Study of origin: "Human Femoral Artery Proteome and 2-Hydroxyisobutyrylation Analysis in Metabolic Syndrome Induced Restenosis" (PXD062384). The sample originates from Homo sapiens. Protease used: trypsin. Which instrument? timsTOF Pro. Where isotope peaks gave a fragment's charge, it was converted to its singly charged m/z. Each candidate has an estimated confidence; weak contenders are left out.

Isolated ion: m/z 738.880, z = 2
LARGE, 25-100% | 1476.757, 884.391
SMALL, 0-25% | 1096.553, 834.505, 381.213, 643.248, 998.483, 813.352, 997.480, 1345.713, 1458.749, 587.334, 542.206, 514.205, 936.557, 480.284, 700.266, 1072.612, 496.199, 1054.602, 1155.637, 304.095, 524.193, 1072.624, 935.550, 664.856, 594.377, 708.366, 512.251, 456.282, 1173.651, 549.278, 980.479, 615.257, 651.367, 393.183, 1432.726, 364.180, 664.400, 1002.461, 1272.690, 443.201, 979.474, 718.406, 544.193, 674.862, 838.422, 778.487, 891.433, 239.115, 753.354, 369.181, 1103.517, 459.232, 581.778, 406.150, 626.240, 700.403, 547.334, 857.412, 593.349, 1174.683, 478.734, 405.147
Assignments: y3 at 381.213, y4 at 480.284, y6 at 664.400, y8 at 834.505, y9 at 935.550, y10 at 1072.612, y11 at 1173.651, y11²⁺ at 587.334, y13 at 1345.713, b3 at 304.095, b4 at 405.147, b5 at 542.206, b6 at 643.248, b7 at 700.266, b8 at 813.352, b9 at 884.391, b10 at 997.480, b11 at 1096.553, y3-NH3 at 364.180, y10-H2O at 1054.602, y11-H2O at 1155.637, y13-NH3²⁺ at 664.856, b5-H2O at 524.193, b10-H2O at 979.474, a5 at 514.205, a6 at 615.257, p at 1476.757, int. TH at 239.115, b10 isotope at 998.483
Likeliest peptide: MGDTHTGLALVYAK (near certain, 99%)
Mods: none; Molecular formula: C65H105N17O20S; Explained intensity: 76%; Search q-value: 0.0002; Taxon: Homo sapiens; Neutral mass: 1475.745 Da